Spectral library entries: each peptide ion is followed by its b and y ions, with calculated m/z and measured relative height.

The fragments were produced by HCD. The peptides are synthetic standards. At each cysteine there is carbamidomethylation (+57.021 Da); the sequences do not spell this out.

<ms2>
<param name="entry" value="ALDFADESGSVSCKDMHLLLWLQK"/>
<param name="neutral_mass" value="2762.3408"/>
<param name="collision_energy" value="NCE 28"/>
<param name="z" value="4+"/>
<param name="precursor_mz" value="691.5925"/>
<x>147.113 185.128 275.171 300.155 388.255 518.261 574.335 591.347 687.419 711.027 749.370 773.049 792.923 800.503 822.071 836.439 860.414 913.587 929.489 958.000 1001.516 1066.037 1123.551 1159.069</x>
<i>31.1 64.8 10.7 54.1 12.2 11.1 17.5 25.5 11.2 17.0 42.7 41.1 17.7 25.7 34.1 31.2 100.0 14.3 16.9 53.4 53.5 26.2 30.2 14.3</i>
<label>"y1" "b2" "y2" "b3" "y3" "b5" "y4" "y9++" "y5" "y18+++" "y19+++" "y20+++" "y12++" "y6" "y21+++" "y13++" "y22+++" "y7" "y15++" "y16++" "y17++" "y18++" "y19++" "y20++"</label>
</ms2>

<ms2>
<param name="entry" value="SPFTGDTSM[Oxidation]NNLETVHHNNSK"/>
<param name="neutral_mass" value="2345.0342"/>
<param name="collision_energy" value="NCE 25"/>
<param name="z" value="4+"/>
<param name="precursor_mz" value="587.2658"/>
<x>147.113 185.092 300.148 332.160 368.678 433.208 468.736 469.564 490.230 518.576 533.257 547.586 581.269 589.799 599.290 605.257 638.618 646.821 666.959 672.301 703.842 706.304 721.324 736.349 777.360 793.336 820.876 936.465 940.372 957.424 1054.415 1168.458</x>
<i>1.1 10.7 1.1 6.1 1.7 5.3 9.0 2.2 1.7 27.4 50.9 13.9 11.6 73.6 6.7 12.0 4.4 39.6 5.2 1.8 100.0 17.0 8.7 4.6 37.0 9.1 6.4 2.0 7.6 1.9 2.0 3.5</i>
<label>"y1" "b2" "y5++" "b3" "y6++" "b4" "y8++" "y12+++" "b5" "y13+++" "y9++" "y14+++" "y15+++" "y10++" "y5" "b6" "y17+++" "y11++" "b18+++" "y18+++" "y12++" "b7" "y19+++" "y6" "y13++" "b8" "y14++" "y8" "b9" "y17++" "b10" "b11"</label>
</ms2>

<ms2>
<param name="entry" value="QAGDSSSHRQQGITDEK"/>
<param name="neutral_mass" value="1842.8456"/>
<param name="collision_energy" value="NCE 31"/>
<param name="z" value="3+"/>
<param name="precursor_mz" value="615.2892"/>
<x>147.113 200.103 257.124 276.155 391.182 492.230 537.781 606.310 649.826 662.336 676.819 693.342 736.858 784.856 794.372 822.882 849.377 858.401</x>
<i>20.2 12.7 1.8 82.9 4.5 8.1 12.1 10.0 13.0 7.4 2.1 16.6 43.1 19.8 14.0 100.0 8.6 39.2</i>
<label>"y1" "b2" "b3" "y2" "y3" "y4" "y9++" "y10++" "y11++" "y6" "b13++" "y12++" "y13++" "b15++" "y14++" "y15++" "b16++" "y16++"</label>
</ms2>

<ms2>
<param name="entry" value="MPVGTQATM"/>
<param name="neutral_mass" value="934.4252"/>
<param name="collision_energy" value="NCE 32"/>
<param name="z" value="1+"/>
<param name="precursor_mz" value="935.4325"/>
<x>150.058 229.101 251.106 322.143 328.169 385.190 450.202 486.238 551.249 608.271 614.297 685.334 786.381 804.392</x>
<i>11.5 29.7 20.4 6.4 100.0 42.8 18.7 41.0 7.9 7.9 59.9 43.3 40.0 46.5</i>
<label>"y1" "b2" "y2" "y3" "b3" "b4" "y4" "b5" "y5" "y6" "b6" "b7" "b8" "y8"</label>
</ms2>

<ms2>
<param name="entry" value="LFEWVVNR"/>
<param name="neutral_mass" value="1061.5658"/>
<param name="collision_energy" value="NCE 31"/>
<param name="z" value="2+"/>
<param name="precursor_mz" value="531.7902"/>
<x>175.119 244.153 261.160 289.162 337.193 388.230 390.202 475.248 487.299 576.282 673.378 675.350 802.421 949.489</x>
<i>8.0 1.2 40.0 11.2 2.0 30.3 10.9 0.7 40.1 2.9 69.6 1.0 100.0 20.8</i>
<label>"y1" "y4++" "b2" "y2" "y5++" "y3" "b3" "y7++" "y4" "b4" "y5" "b5" "y6" "y7"</label>
</ms2>

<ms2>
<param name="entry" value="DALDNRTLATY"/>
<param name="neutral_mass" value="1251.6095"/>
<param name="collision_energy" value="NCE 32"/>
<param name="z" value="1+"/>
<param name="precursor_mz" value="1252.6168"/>
<x>283.129 415.182 529.225 685.326 724.399 786.374 838.442 899.458 953.469 970.495 1071.543 1137.590</x>
<i>1.3 1.9 2.7 8.9 3.1 2.4 100.0 1.5 6.3 4.4 6.5 54.3</i>
<label>"y2" "b4" "b5" "b6" "y6" "b7" "y7" "b8" "y8" "b9" "b10" "y10"</label>
</ms2>

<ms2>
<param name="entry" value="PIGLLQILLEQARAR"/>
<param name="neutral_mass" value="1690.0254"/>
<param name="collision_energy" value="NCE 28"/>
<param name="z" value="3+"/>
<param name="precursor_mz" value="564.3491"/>
<x>175.119 211.144 268.166 381.250 494.334 535.327 599.357 655.899 712.441 740.952 797.494</x>
<i>1.1 11.9 4.2 5.0 2.1 2.8 7.8 17.0 4.7 100.0 21.3</i>
<label>"y1" "b2" "b3" "b4" "b5" "y9++" "y10++" "y11++" "y12++" "y13++" "y14++"</label>
</ms2>

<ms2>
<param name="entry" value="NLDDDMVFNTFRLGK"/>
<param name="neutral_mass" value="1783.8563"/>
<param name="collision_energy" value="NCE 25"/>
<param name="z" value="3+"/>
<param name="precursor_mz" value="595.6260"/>
<x>147.113 204.134 228.134 310.698 317.218 343.161 361.221 418.243 458.188 473.319 491.777 541.311 573.215 606.832 620.388 664.345 704.256 721.436 721.858 779.372 791.372 803.324 835.478 835.914 982.547 1081.615 1212.656</x>
<i>1.5 1.4 13.1 0.2 1.4 1.2 0.6 2.2 0.3 1.2 9.4 7.0 0.4 8.0 2.1 7.5 0.6 2.8 18.0 100.0 0.3 0.4 4.7 9.0 6.8 1.6 0.3</i>
<label>"y1" "y2" "b2" "y5++" "y3" "b3" "y6++" "y7++" "b4" "y4" "y8++" "y9++" "b5" "y10++" "y5" "y11++" "b6" "y6" "y12++" "y13++" "b13++" "b7" "y7" "y14++" "y8" "y9" "y10"</label>
</ms2>